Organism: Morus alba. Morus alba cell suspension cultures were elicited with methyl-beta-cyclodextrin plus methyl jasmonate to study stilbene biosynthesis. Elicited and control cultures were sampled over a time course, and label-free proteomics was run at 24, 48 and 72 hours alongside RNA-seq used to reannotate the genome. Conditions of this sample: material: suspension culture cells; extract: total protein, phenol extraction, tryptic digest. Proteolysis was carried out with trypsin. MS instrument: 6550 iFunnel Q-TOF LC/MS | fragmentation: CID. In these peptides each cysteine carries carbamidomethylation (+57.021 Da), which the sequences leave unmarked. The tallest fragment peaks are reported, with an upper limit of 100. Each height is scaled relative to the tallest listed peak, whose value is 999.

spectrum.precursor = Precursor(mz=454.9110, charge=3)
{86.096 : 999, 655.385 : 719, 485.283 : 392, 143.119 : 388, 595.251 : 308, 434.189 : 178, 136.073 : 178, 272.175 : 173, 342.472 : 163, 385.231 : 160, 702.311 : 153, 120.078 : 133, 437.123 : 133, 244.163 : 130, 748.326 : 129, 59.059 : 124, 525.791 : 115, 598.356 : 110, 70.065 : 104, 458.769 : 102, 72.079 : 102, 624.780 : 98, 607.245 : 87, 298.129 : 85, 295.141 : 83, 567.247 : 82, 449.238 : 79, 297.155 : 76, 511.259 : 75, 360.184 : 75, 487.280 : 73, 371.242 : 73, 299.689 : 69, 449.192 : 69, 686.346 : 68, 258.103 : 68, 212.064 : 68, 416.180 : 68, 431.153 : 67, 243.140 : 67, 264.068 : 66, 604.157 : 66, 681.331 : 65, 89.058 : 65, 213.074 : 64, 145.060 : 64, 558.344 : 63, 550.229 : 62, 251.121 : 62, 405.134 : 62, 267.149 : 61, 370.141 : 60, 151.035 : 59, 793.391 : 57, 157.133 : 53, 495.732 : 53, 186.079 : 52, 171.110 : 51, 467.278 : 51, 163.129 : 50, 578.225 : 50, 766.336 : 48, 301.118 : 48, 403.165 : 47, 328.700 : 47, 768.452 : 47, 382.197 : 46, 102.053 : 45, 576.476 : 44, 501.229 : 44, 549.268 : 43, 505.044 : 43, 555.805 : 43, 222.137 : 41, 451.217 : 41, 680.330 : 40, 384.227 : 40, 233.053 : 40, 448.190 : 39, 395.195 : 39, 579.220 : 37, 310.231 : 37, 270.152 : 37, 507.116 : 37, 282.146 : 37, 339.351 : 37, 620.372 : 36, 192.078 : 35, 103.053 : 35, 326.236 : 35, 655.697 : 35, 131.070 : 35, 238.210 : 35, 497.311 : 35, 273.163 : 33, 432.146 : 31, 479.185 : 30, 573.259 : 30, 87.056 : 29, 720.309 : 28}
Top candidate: FFDNAIGINVPR (very strong, 99%)
Mods: none; Precursor mass error: +1.5 ppm; Protein: UTP--glucose-1-phosphate uridylyltransferase (L484_007784, W9S3E1); Neutral mass: 1361.711 Da; Order not shown by the fragments: D3-A5, P11-R12
What each peak is: P immonium (70.065), V immonium (72.079), L/I immonium (86.096), N immonium (87.056), F immonium (120.078), a2 (267.149), y2 (272.175), b2 (295.141), y5 2+ (299.689), y3 (371.242), int(GINV) (384.227), prec-NH3 3+ (449.238), y4 (485.283), y10-H2O 2+ (525.791), b5-NH3 (578.225), b5 (595.251), y5 (598.356), y6 (655.385), b7-NH3 (748.326)